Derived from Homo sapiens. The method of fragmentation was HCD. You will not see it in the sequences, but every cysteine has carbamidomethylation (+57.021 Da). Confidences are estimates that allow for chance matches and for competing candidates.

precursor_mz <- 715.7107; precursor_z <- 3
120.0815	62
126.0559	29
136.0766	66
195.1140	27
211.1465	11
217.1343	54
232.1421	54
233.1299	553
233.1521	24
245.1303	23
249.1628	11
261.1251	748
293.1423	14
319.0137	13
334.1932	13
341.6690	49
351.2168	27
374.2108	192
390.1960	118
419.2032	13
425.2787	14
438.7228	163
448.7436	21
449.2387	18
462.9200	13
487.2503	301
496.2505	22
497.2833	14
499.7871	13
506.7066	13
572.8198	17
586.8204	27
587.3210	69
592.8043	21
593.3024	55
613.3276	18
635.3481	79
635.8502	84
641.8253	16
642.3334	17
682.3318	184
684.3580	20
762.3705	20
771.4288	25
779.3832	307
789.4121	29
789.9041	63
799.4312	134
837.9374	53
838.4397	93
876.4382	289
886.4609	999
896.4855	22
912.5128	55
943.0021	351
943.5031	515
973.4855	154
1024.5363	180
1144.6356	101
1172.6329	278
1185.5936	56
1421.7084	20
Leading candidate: PYLPPRPGFFPPPPHSEGR - very strong, 99%
Modifications: none; Error: +6.8 ppm; Explained intensity: 88%; Observed mass: 2144.110 Da; Order taken from the database: P7-F10, H15-E17, G18-R19
What each peak is:
  232.1421 y2
  293.1423 y5²⁺
  682.3318 y6
  341.6690 y6²⁺
  779.3832 y7
  390.1960 y7²⁺
  876.4382 y8
  438.7228 y8²⁺
  973.4855 y9
  487.2503 y9²⁺
  1421.7084 y13
  789.4121 y14²⁺
  837.9374 y15²⁺
  886.4609 y16²⁺
  943.0021 y17²⁺
  1024.5363 y18²⁺
  261.1251 b2
  374.2108 b3
  1172.6329 b10
  586.8204 b10²⁺
  635.3481 b11²⁺
  233.1299 a2
  1144.6356 a10
  195.1140 int(PP)
  211.1465 int(LP)
  217.1343 int(FP-CO)
  245.1303 int(FP)
  351.2168 int(PPR)
  419.2032 int(PPHS)
  120.0815 imm. F
  136.0766 imm. Y
  635.8502 b11²⁺ M+1
  838.4397 y15²⁺ M+1
  943.5031 y17²⁺ M+1